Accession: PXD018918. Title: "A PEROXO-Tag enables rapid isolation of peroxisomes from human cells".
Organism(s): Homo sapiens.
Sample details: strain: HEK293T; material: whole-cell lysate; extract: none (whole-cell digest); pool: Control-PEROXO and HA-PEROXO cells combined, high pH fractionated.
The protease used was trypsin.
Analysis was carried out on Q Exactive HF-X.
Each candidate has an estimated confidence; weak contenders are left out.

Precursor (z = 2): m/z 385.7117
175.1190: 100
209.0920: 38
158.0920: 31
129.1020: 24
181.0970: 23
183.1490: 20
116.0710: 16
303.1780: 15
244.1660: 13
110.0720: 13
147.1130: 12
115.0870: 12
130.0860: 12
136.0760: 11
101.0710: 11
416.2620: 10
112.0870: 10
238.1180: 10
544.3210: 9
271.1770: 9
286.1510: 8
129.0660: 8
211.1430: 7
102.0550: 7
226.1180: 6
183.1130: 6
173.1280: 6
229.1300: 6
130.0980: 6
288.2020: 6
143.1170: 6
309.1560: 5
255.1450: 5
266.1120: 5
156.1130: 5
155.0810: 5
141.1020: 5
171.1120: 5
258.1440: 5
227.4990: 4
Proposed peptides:
#1 EPGALGAR | 0.98
Formula: C32H55N11O11
Bonds covered: 4 of 7
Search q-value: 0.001
Precursor neutral mass: 769.409 Da
Residues the ladder does not order: E1-P2, G3-A4, G6-A7
Fragment annotation:
ion	m/z
y1	175.1190
b2-H2O	209.0920
y1-NH3	158.0920
y3	303.1780
int GA-CO	101.0710
y4	416.2620
immonium R-NH3	112.0870
y6	544.3210
y3-NH3	286.1510
int GA	129.0660
a1	102.0550
int PGA	226.1180
y2-NH3	229.1300
int LG-CO	143.1170
b3-H2O	266.1120
int PG	155.0810
int LG	171.1120